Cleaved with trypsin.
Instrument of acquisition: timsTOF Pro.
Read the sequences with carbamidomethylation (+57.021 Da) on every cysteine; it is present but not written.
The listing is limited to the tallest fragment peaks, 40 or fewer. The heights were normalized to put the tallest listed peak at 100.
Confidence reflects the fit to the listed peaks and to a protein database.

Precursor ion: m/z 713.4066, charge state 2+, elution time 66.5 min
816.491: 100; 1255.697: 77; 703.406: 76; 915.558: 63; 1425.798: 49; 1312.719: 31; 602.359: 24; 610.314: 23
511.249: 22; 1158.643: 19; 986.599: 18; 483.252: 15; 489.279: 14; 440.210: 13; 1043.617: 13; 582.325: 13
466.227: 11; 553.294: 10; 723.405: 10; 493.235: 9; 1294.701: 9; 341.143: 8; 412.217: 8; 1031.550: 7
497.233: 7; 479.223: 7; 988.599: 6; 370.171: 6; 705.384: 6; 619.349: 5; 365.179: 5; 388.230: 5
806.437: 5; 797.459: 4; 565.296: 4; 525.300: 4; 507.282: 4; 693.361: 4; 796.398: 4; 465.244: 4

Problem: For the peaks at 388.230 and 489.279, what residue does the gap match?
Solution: A difference of 101.049 is observed; it matches threonine (T), residue mass 101.048.

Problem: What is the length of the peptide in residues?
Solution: A total of 14 residues.

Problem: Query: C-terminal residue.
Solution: Arginine (R)

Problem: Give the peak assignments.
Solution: 388.230 y3; 489.279 y4; 602.359 y5; 703.406 y6; 816.491 y7; 915.558 y8; 986.599 y9; 1043.617 y10; 1158.643 y11; 1255.697 y12; 1312.719 y13; 440.210 b5; 511.249 b6; 610.314 b7; 723.405 b8; 619.349 y12-H2O²⁺; 1294.701 y13-H2O; 365.179 b4-H2O; 493.235 b6-H2O; 705.384 b8-H2O; 806.437 b9-H2O; 412.217 a5; 483.252 a6; 582.325 a7; 1425.798 precursor; 341.143 internal PDGA; 553.294 internal PDGAVL

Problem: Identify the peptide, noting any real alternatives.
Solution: {"LGPDGAVLTITNVR": "confident"}

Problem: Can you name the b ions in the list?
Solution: b5, b6, b7 and b8.

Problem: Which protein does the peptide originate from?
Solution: Ig-like domain-containing protein (A0A8C1U3K4, Cyprinus carpio), residues 71 to 84 (other genes whose proteins hold it: 1).

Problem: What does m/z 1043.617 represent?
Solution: The peak at m/z 1043.617 is y10: the last 10 residues (GAVLTITNVR), charge 1+.

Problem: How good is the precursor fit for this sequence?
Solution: -0.1 ppm, based on a calculated m/z of 713.4066.